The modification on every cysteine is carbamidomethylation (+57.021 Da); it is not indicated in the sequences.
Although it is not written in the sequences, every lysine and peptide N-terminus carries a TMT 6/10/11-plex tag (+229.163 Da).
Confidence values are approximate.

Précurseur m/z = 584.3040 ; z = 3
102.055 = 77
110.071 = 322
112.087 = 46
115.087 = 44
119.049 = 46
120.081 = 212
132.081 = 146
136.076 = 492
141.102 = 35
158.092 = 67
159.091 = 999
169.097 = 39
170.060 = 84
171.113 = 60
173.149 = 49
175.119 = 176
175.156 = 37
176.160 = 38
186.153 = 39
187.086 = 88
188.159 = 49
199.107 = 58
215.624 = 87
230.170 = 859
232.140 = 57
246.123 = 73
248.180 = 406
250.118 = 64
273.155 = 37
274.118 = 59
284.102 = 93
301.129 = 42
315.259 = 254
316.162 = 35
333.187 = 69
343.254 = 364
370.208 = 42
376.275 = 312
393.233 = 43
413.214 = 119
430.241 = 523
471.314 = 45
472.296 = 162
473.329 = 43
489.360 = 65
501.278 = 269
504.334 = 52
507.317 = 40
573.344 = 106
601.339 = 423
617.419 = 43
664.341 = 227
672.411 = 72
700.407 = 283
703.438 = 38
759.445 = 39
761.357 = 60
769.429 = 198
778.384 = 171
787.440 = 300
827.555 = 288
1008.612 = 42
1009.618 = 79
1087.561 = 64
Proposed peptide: IEEVSWNYAPTGR
Reliability: firm
PTMs: only the fixed ones; Chemical formula: C76[13C]4H120N19[15N]O24; Calculated monoisotopic mass: 1749.8889 Da; Share of listed intensity explained: 71%; Cleavages seen: 12 of 12; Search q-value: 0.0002; Neutral mass: 1749.890 Da; Order not fixed by the main ion series: none
Annotation:
102.055 = 77 <immonium E>
110.071 = 322 <?>
112.087 = 46 <immonium R-NH3>
115.087 = 44 <?>
119.049 = 46 <?>
120.081 = 212 <?>
132.081 = 146 <?>
136.076 = 492 <immonium Y>
141.102 = 35 <int(AP-CO)>
158.092 = 67 <y1-NH3>
159.091 = 999 <immonium W>
169.097 = 39 <int(AP)>
170.060 = 84 <?>
171.113 = 60 <int(PT-CO)>
173.149 = 49 <?>
175.119 = 176 <y1>
175.156 = 37 <?>
176.160 = 38 <?>
186.153 = 39 <?>
187.086 = 88 <?>
188.159 = 49 <?>
199.107 = 58 <int(PT)>
215.624 = 87 <y4++>
230.170 = 859 <tag ion>
232.140 = 57 <y2>
246.123 = 73 <int(SW-CO)>
248.180 = 406 <?>
250.118 = 64 <?>
273.155 = 37 <?>
274.118 = 59 <int(SW)>
284.102 = 93 <?>
301.129 = 42 <int(WN)>
315.259 = 254 <a1>
316.162 = 35 <y3-NH3>
333.187 = 69 <y3>
343.254 = 364 <b1>
370.208 = 42 <?>
376.275 = 312 <?>
393.233 = 43 <?>
413.214 = 119 <y4-NH3>
430.241 = 523 <y4>
471.314 = 45 <?>
472.296 = 162 <b2>
473.329 = 43 <?>
489.360 = 65 <?>
501.278 = 269 <y5>
504.334 = 52 <?>
507.317 = 40 <?>
573.344 = 106 <a3>
601.339 = 423 <b3>
617.419 = 43 <?>
664.341 = 227 <y6>
672.411 = 72 <a4>
700.407 = 283 <b4>
703.438 = 38 <?>
759.445 = 39 <a5>
761.357 = 60 <y7-NH3>
769.429 = 198 <b5-H2O>
778.384 = 171 <y7>
787.440 = 300 <b5>
827.555 = 288 <?>
1008.612 = 42 <?>
1009.618 = 79 <?>
1087.561 = 64 <b7>

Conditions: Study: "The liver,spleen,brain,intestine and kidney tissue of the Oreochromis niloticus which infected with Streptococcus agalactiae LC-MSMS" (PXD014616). This one is from Oreochromis niloticus niloticus. Sample conditions: fraction: 10. Enzymatic digestion was performed using trypsin. Peptides were fragmented with HCD and the spectra were recorded on Q Exactive.